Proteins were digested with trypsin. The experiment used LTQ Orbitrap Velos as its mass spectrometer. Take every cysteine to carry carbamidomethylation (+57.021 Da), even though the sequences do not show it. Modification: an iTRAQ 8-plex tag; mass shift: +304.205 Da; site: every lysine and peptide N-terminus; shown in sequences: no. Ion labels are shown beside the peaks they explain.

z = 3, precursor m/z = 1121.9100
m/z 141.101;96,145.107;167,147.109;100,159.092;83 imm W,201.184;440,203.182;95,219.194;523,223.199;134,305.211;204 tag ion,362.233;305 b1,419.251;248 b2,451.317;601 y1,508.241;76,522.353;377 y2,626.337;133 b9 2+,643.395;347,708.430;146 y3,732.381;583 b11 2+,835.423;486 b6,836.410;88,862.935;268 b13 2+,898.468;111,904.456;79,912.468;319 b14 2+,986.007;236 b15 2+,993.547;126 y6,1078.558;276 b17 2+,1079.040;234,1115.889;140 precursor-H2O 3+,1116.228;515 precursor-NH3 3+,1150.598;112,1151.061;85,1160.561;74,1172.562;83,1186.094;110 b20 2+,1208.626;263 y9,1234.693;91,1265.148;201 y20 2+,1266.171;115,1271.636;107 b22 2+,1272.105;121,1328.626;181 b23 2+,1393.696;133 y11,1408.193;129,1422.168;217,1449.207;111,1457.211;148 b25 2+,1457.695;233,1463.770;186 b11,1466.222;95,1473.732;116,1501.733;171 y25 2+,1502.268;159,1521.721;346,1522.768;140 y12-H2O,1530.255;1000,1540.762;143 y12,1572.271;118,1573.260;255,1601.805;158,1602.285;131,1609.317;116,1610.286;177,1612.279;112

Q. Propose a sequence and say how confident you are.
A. {"GGPFGDLFRPDNFVFGQSGAGNNWAK": "99%"}

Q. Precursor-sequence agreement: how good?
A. The calculated m/z equals 1121.9088; accordingly, the error equals +1.1 ppm.

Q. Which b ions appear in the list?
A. b1, b2, b6, b9, b11, b13, b14, b15, b17, b20, b22, b23 and b25.

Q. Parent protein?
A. Tubulin beta chain (PTTT1_LOCUS7008, A0A8J9X3H8), residues 56 to 81 (other genes whose proteins hold it: 1).

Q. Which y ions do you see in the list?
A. y1, y2, y3, y6, y9, y11, y12, y20 and y25.